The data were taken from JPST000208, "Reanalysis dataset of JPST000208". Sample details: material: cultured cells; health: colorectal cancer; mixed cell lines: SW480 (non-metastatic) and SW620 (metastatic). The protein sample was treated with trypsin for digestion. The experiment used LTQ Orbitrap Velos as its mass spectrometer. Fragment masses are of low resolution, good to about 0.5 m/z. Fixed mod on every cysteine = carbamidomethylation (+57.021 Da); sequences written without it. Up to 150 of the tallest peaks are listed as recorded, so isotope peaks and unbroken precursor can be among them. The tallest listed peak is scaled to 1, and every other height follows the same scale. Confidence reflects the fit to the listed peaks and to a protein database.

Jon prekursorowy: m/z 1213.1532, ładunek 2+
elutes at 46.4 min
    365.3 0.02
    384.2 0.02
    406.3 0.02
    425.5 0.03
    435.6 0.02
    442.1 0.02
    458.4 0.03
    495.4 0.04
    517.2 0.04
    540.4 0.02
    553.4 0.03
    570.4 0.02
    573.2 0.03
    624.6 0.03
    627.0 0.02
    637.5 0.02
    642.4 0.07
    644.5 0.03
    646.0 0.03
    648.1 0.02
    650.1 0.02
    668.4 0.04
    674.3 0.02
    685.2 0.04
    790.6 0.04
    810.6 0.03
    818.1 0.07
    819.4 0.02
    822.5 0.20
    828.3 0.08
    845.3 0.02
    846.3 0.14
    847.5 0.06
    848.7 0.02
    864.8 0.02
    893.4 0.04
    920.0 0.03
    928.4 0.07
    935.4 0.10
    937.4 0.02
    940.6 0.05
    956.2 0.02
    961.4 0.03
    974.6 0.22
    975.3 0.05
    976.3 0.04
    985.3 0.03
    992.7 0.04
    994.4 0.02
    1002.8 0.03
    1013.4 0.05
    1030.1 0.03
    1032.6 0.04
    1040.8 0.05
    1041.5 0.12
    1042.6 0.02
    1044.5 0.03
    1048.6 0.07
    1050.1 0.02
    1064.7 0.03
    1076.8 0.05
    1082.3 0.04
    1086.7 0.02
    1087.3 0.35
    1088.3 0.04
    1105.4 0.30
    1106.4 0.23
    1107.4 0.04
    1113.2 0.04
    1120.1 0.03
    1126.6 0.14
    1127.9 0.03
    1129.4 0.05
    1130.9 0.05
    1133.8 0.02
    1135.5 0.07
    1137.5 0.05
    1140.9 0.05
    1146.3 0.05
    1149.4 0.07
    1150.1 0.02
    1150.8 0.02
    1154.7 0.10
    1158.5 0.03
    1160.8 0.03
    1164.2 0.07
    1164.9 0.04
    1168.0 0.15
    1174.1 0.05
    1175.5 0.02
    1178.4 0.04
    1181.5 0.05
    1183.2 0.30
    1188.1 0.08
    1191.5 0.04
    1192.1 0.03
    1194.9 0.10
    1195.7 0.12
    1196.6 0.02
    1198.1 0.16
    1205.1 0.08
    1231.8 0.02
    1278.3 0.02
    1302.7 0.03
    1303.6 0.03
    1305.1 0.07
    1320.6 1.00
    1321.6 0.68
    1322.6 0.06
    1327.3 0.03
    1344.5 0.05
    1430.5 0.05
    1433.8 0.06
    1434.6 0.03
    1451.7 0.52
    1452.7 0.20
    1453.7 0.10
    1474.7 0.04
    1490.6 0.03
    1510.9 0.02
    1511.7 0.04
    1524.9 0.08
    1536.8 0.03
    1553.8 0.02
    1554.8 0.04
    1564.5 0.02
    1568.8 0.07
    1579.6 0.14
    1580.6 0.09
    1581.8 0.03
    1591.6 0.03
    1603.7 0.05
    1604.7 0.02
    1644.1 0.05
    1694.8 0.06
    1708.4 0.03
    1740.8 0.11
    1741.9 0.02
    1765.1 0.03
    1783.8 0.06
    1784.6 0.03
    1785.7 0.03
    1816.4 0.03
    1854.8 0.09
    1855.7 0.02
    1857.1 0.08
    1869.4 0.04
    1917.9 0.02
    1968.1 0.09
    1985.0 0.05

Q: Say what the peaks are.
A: 685.2: y6 | 822.5: y7 | 935.4: y8 | 1320.6: y11 | 1451.7: y12 | 1579.6: y13 | 1783.8: y15 | 1854.8: y16 | 442.1: b4 | 642.4: b6 | 846.3: b8 | 974.6: b9 | 1105.4: b10 | 1490.6: b13 | 1603.7: b14 | 1740.8: b15 | 1968.1: b17 | 668.4: y6-NH3 | 1303.6: y11-NH3 | 828.3: b8-H2O | 1087.3: b10-H2O | 1344.5: b12-H2O | 1106.4: b10 isotope | 1321.6: y11 isotope | 1452.7: y12 isotope | 1580.6: y13 isotope | 1604.7: b14 isotope | 1741.9: b15 isotope | 1784.6: y15 isotope | 1855.7: y16 isotope

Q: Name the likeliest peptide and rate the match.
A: KALEEAGFKMPCQLHQVIVAR, 99%

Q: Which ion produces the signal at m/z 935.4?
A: Peak m/z 935.4 -> y8: the last 8 residues (LHQVIVAR), charge 1+.

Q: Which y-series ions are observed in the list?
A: y6, y7, y8, y11, y12, y13, y15 and y16.

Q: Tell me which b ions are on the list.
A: b4, b6, b8, b9, b10, b13, b14, b15 and b17.